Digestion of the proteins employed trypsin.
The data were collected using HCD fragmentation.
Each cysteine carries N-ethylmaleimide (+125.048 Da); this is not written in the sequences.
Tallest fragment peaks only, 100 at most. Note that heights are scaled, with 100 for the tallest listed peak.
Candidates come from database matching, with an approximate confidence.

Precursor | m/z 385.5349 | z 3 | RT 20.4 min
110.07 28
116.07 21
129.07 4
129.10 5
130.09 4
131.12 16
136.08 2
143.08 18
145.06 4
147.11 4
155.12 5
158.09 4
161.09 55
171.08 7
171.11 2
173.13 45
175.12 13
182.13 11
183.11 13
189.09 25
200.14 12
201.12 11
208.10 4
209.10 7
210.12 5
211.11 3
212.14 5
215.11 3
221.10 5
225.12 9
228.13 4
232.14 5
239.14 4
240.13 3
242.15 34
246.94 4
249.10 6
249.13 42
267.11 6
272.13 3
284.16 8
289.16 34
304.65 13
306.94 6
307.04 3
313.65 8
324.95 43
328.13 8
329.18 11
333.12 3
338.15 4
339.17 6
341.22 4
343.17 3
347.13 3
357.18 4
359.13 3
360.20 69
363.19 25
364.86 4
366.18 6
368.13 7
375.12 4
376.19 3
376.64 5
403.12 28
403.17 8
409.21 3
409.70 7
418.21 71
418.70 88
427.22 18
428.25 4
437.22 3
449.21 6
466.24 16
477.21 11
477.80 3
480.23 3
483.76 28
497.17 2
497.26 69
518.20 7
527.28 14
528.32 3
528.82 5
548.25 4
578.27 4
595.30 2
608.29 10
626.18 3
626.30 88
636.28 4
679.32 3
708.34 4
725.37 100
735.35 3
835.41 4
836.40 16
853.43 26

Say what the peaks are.
| m/z | ion |
|---|---|
| 110.07 | imm H |
| 129.07 | internal AG |
| 158.09 | y1-NH3+ |
| 161.09 | a2+ |
| 171.08 | b2-H2O+ |
| 173.13 | internal SL-CO |
| 175.12 | y1+ |
| 183.11 | internal SL-H2O |
| 189.09 | b2+ |
| 200.14 | internal QV-CO |
| 201.12 | internal SL |
| 209.10 | internal HA |
| 215.11 | y2-NH3+ |
| 228.13 | internal QV |
| 232.14 | y2+ |
| 242.15 | internal LQ |
| 249.10 | internal EH-H2O |
| 249.13 | y5++ |
| 267.11 | internal EH |
| 272.13 | y3-NH3+ |
| 284.16 | b3-H2O+ |
| 289.16 | y3+ |
| 304.65 | y6-H2O++ |
| 313.65 | y6++ |
| 329.18 | internal SLQ |
| 338.15 | internal EHA |
| 339.17 | internal QVE-H2O |
| 341.22 | internal LQV |
| 343.17 | y4-NH3+ |
| 357.18 | internal QVE |
| 360.20 | y4+ |
| 363.19 | y7++ |
| 366.18 | internal VEH |
| 418.21 | y8-H2O++ |
| 418.70 | y8-NH3++ |
| 427.22 | y8++ |
| 428.25 | internal SLQV |
| 480.23 | y5-NH3+ |
| 483.76 | y9++ |
| 497.26 | y5+ |
| 527.28 | y10++ |
| 608.29 | y6-H2O+ |
| 626.30 | y6+ |
| 708.34 | y7-NH3+ |
| 725.37 | y7+ |
| 835.41 | y8-H2O+ |
| 836.40 | y8-NH3+ |
| 853.43 | y8+ |

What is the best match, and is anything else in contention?
* TSLQVEHAGGR (99%)

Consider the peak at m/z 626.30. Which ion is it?
What appears at m/z 626.30 is y6+, namely the last 6 residues (EHAGGR), charge 1+.